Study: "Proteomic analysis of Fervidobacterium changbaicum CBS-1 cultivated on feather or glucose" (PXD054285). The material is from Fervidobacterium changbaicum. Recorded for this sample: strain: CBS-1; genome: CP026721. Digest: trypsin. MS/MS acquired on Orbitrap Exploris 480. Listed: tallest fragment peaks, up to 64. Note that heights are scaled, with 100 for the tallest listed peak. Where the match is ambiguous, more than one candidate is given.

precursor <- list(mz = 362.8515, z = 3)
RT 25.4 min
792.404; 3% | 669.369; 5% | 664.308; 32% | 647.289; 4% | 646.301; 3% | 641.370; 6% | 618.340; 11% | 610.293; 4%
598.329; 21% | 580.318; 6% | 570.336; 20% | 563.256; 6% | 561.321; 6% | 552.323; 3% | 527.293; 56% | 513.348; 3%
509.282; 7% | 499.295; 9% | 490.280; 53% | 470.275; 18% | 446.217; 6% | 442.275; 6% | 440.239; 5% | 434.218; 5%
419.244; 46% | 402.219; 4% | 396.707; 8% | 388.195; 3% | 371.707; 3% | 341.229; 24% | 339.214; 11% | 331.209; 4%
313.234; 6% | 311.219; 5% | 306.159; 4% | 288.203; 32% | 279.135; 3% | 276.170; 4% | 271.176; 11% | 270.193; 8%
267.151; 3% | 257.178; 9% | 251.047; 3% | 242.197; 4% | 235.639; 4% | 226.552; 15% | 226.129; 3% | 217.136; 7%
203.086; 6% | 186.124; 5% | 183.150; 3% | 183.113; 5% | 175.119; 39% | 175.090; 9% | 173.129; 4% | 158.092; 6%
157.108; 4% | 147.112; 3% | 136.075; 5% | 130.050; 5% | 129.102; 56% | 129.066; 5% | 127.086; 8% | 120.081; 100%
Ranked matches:
- FFKTEQMR | 99%
Chemical formula: C49H75N13O13S | Calculated mass: 1085.5328 Da | Precursor error: -0.1 ppm | Backbone bonds with an ion: 6 of 7 | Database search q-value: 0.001 | Organism: Fervidobacterium changbaicum | Observed mass: 1085.533 Da | Order not fixed by the main ion series: none
Peaks accounted for: imm(F) 120.08, y(1)-H2O 157.11, y(1)-NH3 158.09, y(1) 175.12, a(2) 267.15, y(2) 306.16, y(6)-NH3²⁺ 388.20, y(6)²⁺ 396.71, y(3) 434.22, y(4) 563.26, y(5)-H2O 646.30, y(5) 664.31, y(6) 792.40